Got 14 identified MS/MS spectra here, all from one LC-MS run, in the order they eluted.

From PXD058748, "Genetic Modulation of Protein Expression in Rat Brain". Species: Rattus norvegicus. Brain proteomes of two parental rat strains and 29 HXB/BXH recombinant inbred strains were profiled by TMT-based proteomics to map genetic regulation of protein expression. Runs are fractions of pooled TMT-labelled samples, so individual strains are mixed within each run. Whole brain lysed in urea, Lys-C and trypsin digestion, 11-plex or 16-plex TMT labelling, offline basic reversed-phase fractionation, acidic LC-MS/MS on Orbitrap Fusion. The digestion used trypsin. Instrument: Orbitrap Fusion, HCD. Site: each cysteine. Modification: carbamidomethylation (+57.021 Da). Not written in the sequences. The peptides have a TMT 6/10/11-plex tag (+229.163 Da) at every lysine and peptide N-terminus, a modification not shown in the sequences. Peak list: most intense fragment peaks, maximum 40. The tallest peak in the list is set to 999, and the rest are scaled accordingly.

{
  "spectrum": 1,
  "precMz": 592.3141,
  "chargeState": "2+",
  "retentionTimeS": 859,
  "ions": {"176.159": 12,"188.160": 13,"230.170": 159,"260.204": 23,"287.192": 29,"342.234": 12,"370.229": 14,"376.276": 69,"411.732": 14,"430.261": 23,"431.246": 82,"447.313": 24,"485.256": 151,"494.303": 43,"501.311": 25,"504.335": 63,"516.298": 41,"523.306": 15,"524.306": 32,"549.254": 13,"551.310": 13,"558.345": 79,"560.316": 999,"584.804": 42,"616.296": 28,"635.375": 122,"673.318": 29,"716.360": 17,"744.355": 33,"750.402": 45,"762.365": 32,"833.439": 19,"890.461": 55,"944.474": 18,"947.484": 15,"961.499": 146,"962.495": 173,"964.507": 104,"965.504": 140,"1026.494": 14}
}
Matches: {"GM[Oxidation]DMGAK": "probable"}
Fragment assignments:
| m/z | ion |
|---|---|
| 560.316 | prec-CH4SO^2 |
| 230.170 | tag ion |
| 485.256 | b3-CH4SO |
| 635.375 | y4 |
| 376.276 | y1 |
| 504.335 | y3 |
| 750.402 | y5 |
| 744.355 | b6-CH4SO |
| 673.318 | b5-CH4SO |
| 287.192 | b1 |
| 616.296 | b4-CH4SO |
| 447.313 | y2 |
| 833.439 | y6-CH4SO |
| 370.229 | b2-CH4SO |
| 549.254 | b3 |

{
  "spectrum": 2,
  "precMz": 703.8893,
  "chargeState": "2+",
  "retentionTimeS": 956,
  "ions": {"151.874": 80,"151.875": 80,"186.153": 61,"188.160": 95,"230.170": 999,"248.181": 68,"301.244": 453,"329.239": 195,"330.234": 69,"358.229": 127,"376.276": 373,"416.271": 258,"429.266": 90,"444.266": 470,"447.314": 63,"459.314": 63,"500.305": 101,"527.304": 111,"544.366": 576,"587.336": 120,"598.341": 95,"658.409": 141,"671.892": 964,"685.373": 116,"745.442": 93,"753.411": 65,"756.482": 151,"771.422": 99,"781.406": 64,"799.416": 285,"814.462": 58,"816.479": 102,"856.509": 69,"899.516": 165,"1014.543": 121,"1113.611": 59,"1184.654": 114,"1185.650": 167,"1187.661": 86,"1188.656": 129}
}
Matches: {"VDM[Oxidation]ASNPAK": "confident"}
Fragment assignments:
| m/z | ion |
|---|---|
| 230.170 | tag ion |
| 671.892 | prec-CH4SO^2 |
| 544.366 | y3 |
| 444.266 | b2 |
| 301.244 | a1 |
| 376.276 | y1 |
| 799.416 | b6-CH4SO |
| 416.271 | a2 |
| 329.239 | b1 |
| 899.516 | y7-CH4SO |
| 658.409 | y4 |
| 1014.543 | y8-CH4SO |
| 685.373 | b5-CH4SO |
| 527.304 | b3-CH4SO |
| 816.479 | y6 |
| 598.341 | b4-CH4SO |
| 745.442 | y5 |
| 447.314 | y2 |

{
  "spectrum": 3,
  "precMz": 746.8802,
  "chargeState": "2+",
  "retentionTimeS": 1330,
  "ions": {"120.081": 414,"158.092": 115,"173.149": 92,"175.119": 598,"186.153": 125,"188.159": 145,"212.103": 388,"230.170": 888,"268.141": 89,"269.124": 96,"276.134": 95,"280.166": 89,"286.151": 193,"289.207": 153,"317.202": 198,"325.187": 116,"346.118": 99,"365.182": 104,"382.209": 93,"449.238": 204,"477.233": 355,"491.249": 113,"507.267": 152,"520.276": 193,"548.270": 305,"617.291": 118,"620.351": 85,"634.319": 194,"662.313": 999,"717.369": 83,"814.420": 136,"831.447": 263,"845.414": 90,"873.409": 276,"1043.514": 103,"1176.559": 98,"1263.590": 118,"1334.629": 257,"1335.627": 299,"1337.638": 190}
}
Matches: {"SCANPNLGFQR": "confident"}
Fragment assignments:
| m/z | ion |
|---|---|
| 662.313 | b4 |
| 230.170 | tag ion |
| 175.119 | y1 |
| 120.081 | imm. F |
| 212.103 | NP internal |
| 477.233 | b2 |
| 548.270 | b3 |
| 873.409 | b6 |
| 831.447 | y7 |
| 449.238 | a2 |
| 317.202 | b1 |
| 634.319 | a4 |
| 520.276 | a3 |
| 286.151 | y2-NH3 |
| 289.207 | a1 |
| 507.267 | y4 |
| 814.420 | y7-NH3 |
| 325.187 | PNL internal |
| 158.092 | y1-NH3 |
| 1043.514 | b8 |
| 346.118 | CAN internal |
| 1176.559 | y10 |
| 276.134 | FQ internal |
| 382.209 | PNLG internal |
| 845.414 | a6 |
| 620.351 | y5 |
| 717.369 | y6-NH3 |

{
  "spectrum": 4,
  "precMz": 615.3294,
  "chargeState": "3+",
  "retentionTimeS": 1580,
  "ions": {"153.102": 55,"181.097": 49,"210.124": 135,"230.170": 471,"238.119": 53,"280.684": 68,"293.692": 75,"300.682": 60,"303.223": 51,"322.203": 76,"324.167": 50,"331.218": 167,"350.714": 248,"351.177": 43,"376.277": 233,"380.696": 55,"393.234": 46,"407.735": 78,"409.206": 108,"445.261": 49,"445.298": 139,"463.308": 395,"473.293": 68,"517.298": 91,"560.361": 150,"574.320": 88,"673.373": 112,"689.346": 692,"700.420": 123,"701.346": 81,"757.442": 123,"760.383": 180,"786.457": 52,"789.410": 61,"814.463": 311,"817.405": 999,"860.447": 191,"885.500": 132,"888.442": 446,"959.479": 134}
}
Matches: {"VQDLEAAQALAQSDR": "probable"}
Fragment assignments:
| m/z | ion |
|---|---|
| 689.346 | y6 |
| 888.442 | y8 |
| 760.383 | y7 |
| 959.479 | y9 |
| 380.696 | y7^2 |

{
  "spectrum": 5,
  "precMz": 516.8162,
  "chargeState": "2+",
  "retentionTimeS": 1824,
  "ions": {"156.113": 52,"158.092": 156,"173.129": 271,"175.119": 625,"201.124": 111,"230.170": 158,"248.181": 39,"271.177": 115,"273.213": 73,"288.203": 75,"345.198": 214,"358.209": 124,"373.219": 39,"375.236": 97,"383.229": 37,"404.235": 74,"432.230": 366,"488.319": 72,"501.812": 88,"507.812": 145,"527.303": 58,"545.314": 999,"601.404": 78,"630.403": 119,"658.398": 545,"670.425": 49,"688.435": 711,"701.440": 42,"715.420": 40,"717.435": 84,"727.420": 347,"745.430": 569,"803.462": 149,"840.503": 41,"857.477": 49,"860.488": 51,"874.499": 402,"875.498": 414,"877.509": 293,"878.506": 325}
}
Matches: {"DSLISIR": "confident"}
Fragment assignments:
| m/z | ion |
|---|---|
| 545.314 | b3 |
| 688.435 | y6 |
| 175.119 | y1 |
| 745.430 | b5 |
| 658.398 | b4 |
| 432.230 | b2 |
| 727.420 | b5-H2O |
| 173.129 | SL-CO internal |
| 345.198 | b1 |
| 230.170 | tag ion |
| 158.092 | y1-NH3 |
| 507.812 | prec-H2O^2 |
| 358.209 | y3-NH3 |
| 630.403 | a4 |
| 271.177 | y2-NH3 |
| 201.124 | SL internal |
| 375.236 | y3 |
| 717.435 | a5 |
| 601.404 | y5 |
| 288.203 | y2 |
| 404.235 | a2 |
| 488.319 | y4 |
| 527.303 | b3-H2O |
| 670.425 | y6-H2O |
| 840.503 | b6-H2O |

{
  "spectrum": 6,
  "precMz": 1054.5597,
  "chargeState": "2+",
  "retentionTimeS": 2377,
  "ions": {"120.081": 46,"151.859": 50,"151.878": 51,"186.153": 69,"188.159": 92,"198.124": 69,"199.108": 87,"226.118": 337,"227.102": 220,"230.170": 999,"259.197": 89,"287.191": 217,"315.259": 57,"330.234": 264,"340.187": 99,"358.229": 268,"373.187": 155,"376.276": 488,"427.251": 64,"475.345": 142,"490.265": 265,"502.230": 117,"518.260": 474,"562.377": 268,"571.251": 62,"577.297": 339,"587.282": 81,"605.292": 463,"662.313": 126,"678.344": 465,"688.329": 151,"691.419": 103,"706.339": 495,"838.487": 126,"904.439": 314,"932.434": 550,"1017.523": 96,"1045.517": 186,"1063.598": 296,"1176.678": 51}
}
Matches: {"GACSTPELPQFESVK": "confident"}
Fragment assignments:
| m/z | ion |
|---|---|
| 230.170 | tag ion |
| 932.434 | b7 |
| 706.339 | b5 |
| 376.276 | y1 |
| 518.260 | b3 |
| 678.344 | a5 |
| 605.292 | b4 |
| 577.297 | a4 |
| 226.118 | PQ internal |
| 904.439 | a7 |
| 1063.598 | y7 |
| 562.377 | y3 |
| 358.229 | b2 |
| 490.265 | a3 |
| 330.234 | a2 |
| 227.102 | PE internal |
| 287.191 | b1 |
| 1045.517 | b8 |
| 373.187 | PQF internal |
| 688.329 | b5-H2O |
| 475.345 | y2 |
| 838.487 | y5 |
| 502.230 | PQFE internal |
| 691.419 | y4 |
| 340.187 | PEL internal |
| 1017.523 | a8 |
| 259.197 | a1 |
| 199.108 | TP internal |
| 587.282 | b4-H2O |
| 198.124 | PQ-CO internal |
| 1176.678 | y8 |
| 120.081 | imm. F |

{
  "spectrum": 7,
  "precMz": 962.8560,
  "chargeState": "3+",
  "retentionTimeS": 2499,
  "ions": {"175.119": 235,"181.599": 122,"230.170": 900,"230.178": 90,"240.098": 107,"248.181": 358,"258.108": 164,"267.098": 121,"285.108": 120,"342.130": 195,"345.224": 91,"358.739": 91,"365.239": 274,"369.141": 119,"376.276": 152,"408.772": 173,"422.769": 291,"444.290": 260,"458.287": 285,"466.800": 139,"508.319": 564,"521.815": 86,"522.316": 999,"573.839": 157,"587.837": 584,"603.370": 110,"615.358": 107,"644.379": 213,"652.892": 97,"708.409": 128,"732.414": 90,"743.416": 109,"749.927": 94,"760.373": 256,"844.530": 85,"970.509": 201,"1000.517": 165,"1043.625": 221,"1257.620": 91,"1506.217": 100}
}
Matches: {"KEQAQMLQTLQEQEQAAQGLR": "confident"}
Fragment assignments:
| m/z | ion |
|---|---|
| 522.316 | b5^2 |
| 230.170 | tag ion |
| 587.837 | b6^2 |
| 422.769 | b3^2 |
| 458.287 | b4^2 |
| 175.119 | y1 |
| 1043.625 | b5 |
| 644.379 | b7^2 |
| 1000.517 | y9 |
| 258.108 | EQ internal |
| 708.409 | b8^2 |
| 743.416 | y7 |
| 240.098 | EQ-H2O internal |
| 615.358 | y6 |
| 749.927 | b9-H2O^2 |
| 358.739 | b2^2 |
| 1257.620 | y11 |
| 345.224 | y3 |
| 844.530 | b3 |

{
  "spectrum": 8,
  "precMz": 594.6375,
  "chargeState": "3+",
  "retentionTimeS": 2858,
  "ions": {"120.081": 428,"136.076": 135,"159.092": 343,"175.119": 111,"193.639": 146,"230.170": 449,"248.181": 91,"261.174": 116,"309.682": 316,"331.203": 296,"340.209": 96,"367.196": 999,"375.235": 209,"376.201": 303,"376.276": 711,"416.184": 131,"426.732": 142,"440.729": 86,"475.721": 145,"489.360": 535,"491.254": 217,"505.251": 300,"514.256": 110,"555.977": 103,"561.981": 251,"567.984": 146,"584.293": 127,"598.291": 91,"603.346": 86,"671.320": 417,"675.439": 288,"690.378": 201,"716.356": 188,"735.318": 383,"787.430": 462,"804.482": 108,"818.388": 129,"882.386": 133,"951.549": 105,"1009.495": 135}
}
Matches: {"M[Oxidation]ENDFLPSLDLSR": "confident"}
Fragment assignments:
| m/z | ion |
|---|---|
| 787.430 | y7 |
| 230.170 | tag ion |
| 120.081 | imm. F |
| 671.320 | b4-CH4SO |
| 735.318 | b4 |
| 375.235 | y3 |
| 690.378 | y6 |
| 882.386 | b5 |
| 818.388 | b5-CH4SO |
| 175.119 | y1 |
| 603.346 | y5 |

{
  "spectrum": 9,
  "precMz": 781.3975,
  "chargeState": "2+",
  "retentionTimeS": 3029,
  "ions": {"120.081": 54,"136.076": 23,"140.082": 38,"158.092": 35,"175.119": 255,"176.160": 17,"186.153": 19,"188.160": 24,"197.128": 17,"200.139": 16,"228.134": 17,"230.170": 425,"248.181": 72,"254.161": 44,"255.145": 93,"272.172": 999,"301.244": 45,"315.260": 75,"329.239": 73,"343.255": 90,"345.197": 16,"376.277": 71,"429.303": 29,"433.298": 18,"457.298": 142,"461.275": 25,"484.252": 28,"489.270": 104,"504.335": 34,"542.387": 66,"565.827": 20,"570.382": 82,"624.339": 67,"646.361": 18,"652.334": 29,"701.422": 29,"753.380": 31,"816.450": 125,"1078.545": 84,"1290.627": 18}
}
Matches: {"INLMDFDPDPR": "confident"}
Fragment assignments:
| m/z | ion |
|---|---|
| 272.172 | y2 |
| 230.170 | tag ion |
| 175.119 | y1 |
| 457.298 | b2 |
| 816.450 | b5 |
| 255.145 | y2-NH3 |
| 343.255 | b1 |
| 1078.545 | b7 |
| 570.382 | b3 |
| 315.260 | a1 |
| 542.387 | a3 |
| 120.081 | imm. F |
| 254.161 | y2-H2O |
| 158.092 | y1-NH3 |
| 701.422 | b4 |
| 429.303 | a2 |
| 484.252 | y4 |
| 1290.627 | b9 |
| 228.134 | NL internal |
| 200.139 | NL-CO internal |

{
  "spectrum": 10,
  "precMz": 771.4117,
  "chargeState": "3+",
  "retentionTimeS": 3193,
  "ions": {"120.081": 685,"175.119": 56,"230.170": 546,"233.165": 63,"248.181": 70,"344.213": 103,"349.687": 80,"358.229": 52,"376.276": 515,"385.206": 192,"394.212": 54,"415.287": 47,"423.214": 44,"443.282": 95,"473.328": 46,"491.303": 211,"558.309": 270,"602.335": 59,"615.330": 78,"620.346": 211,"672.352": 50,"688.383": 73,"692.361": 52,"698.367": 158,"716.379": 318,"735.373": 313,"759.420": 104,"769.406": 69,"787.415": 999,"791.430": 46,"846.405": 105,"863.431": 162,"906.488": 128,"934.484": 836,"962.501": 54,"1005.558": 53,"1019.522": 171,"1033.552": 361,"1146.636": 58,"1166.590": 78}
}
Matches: {"NVDGTAFVIFGVQDEDK": "confident"}
Fragment assignments:
| m/z | ion |
|---|---|
| 787.415 | b6 |
| 934.484 | b7 |
| 120.081 | imm. F |
| 230.170 | tag ion |
| 376.276 | y1 |
| 1033.552 | b8 |
| 716.379 | b5 |
| 735.373 | y4 |
| 558.309 | b3 |
| 491.303 | y2 |
| 620.346 | y3 |
| 1019.522 | y7 |
| 863.431 | y5 |
| 698.367 | b5-H2O |
| 906.488 | a7 |
| 846.405 | y5-NH3 |
| 759.420 | a6 |
| 344.213 | b1 |
| 443.282 | b2 |
| 1166.590 | y8 |
| 615.330 | b4 |
| 688.383 | a5 |
| 769.406 | b6-H2O |
| 602.335 | y3-H2O |
| 1146.636 | b9 |
| 962.501 | y6 |
| 1005.558 | a8 |
| 415.287 | a2 |
| 423.214 | y5-H2O^2 |

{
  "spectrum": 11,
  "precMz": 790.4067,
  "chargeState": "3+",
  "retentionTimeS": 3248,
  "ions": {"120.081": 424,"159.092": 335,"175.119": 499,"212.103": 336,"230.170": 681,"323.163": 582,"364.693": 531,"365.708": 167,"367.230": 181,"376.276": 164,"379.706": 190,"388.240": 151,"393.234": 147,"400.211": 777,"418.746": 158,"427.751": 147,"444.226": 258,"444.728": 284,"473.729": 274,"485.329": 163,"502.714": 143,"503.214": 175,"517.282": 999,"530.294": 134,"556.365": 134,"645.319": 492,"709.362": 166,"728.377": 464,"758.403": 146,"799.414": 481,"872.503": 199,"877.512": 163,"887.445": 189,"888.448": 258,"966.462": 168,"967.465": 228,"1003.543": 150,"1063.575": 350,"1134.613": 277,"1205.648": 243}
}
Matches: {"SAEPNAM[Oxidation]AFAAGETFLVLER": "probable"}
Fragment assignments:
| m/z | ion |
|---|---|
| 517.282 | b3 |
| 230.170 | tag ion |
| 175.119 | y1 |
| 799.414 | b6 |
| 728.377 | b5 |
| 120.081 | imm. F |
| 1063.575 | y9 |
| 212.103 | PN internal |
| 1134.613 | y10 |
| 1205.648 | y11 |
| 877.512 | y7 |
| 388.240 | b2 |
Likely also present: YHDLECQLIQEFTSAQR, 3+, precursor 789.73. Ions: b2 530.294, b3 645.319, y6 709.362, b4 758.403, b5 887.445, y8 966.462

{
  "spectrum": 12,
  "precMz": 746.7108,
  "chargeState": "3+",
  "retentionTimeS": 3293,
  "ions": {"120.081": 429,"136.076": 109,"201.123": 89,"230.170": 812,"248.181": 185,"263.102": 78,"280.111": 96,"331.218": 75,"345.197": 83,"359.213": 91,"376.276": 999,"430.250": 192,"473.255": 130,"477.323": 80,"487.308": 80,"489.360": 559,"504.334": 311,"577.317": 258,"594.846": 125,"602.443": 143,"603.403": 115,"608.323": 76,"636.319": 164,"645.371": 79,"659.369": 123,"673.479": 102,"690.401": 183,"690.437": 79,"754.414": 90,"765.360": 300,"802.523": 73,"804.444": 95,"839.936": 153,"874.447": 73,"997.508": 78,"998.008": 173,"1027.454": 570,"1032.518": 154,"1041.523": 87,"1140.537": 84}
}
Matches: {"DAGYEFDICFTSVQK": "confident"}
Fragment assignments:
| m/z | ion |
|---|---|
| 376.276 | y1 |
| 230.170 | tag ion |
| 1027.454 | b7 |
| 120.081 | imm. F |
| 504.334 | y2 |
| 765.360 | b5 |
| 636.319 | b4 |
| 473.255 | b3 |
| 603.403 | y3 |
| 136.076 | imm. Y |
| 1140.537 | b8 |
| 345.197 | b1 |
| 487.308 | y2-NH3 |
| 690.437 | y4 |
| 263.102 | FD internal |
| 608.323 | a4 |

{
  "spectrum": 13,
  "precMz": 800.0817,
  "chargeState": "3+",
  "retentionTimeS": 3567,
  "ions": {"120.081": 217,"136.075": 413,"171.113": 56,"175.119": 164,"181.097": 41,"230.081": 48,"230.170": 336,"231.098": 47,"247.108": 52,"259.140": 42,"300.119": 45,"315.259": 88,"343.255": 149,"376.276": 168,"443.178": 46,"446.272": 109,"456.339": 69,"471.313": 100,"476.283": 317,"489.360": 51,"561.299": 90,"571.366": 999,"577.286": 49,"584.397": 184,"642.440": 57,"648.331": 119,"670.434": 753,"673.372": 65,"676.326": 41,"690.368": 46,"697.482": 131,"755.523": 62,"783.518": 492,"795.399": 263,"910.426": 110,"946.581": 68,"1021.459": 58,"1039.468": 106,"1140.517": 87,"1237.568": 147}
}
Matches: {"IIDVIYTNPTEDFGDSLTR": "confident"}
Fragment assignments:
| m/z | ion |
|---|---|
| 571.366 | b3 |
| 670.434 | b4 |
| 783.518 | b5 |
| 136.075 | imm. Y |
| 230.170 | tag ion |
| 476.283 | y4 |
| 795.399 | y7 |
| 120.081 | imm. F |
| 175.119 | y1 |
| 343.255 | b1 |
| 1237.568 | y11 |
| 648.331 | y6 |
| 910.426 | y8 |
| 1039.468 | y9 |
| 315.259 | a1 |
| 1140.517 | y10 |
| 456.339 | b2 |
| 946.581 | b6 |
| 755.523 | a5 |
| 1021.459 | y9-H2O |
| 642.440 | a4 |
| 231.098 | TE internal |
| 443.178 | PTED internal |
| 259.140 | y2-NH3 |

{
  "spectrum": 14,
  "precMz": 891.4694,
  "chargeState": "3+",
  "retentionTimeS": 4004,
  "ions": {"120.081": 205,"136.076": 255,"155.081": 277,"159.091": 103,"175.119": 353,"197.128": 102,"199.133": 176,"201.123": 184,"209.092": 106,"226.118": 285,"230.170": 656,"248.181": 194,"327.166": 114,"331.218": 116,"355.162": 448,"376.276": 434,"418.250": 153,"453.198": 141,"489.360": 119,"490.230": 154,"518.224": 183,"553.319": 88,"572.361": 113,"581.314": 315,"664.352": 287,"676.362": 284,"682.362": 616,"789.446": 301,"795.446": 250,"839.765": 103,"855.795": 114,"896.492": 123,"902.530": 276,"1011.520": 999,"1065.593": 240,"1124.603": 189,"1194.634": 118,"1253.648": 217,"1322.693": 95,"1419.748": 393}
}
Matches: {"TSYTLTDLEPGAEYIISITAER": "confident"}
Fragment assignments:
| m/z | ion |
|---|---|
| 1011.520 | b7 |
| 230.170 | tag ion |
| 682.362 | b4 |
| 355.162 | EPGA internal |
| 1419.748 | y13 |
| 175.119 | y1 |
| 581.314 | b3 |
| 789.446 | y7 |
| 664.352 | b4-H2O |
| 226.118 | PGA internal |
| 676.362 | y6 |
| 155.081 | PG internal |
| 902.530 | y8 |
| 136.076 | imm. Y |
| 795.446 | b5 |
| 1065.593 | y9 |
| 1253.648 | b9 |
| 1124.603 | b8 |
| 201.123 | IS internal |
| 518.224 | PGAEY internal |
| 418.250 | b2 |
| 896.492 | b6 |
| 1194.634 | y10 |
| 331.218 | b1 |
| 1322.693 | y12 |
| 553.319 | a3 |